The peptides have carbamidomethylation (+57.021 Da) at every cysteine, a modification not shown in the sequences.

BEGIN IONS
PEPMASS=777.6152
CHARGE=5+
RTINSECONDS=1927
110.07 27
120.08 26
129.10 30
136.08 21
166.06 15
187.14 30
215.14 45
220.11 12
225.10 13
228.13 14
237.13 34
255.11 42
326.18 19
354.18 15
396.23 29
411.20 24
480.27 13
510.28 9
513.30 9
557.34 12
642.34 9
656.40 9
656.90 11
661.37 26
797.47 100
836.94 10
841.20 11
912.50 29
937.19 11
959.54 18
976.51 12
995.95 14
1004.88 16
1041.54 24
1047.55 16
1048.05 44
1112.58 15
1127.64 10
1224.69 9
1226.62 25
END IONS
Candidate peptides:
  [Delta:H(2)C(2)]-GGNVGINSFGFGGSNVHIILRPNTQPPPAPAPHATLPR (prob. 40%)
Matched peaks: Imm-H at 110.07; Imm-F at 120.08; b3 at 255.11; a4 at 326.18; b4 at 354.18; y7++ at 396.23; b5 at 411.20; y9++ at 480.27; y5 at 557.34; y13++ at 661.37; y9 at 959.54; y29+++ at 1004.88; y11 at 1127.64; y12 at 1224.69

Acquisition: Species: Homo sapiens. Protease: trypsin. These are HCD spectra.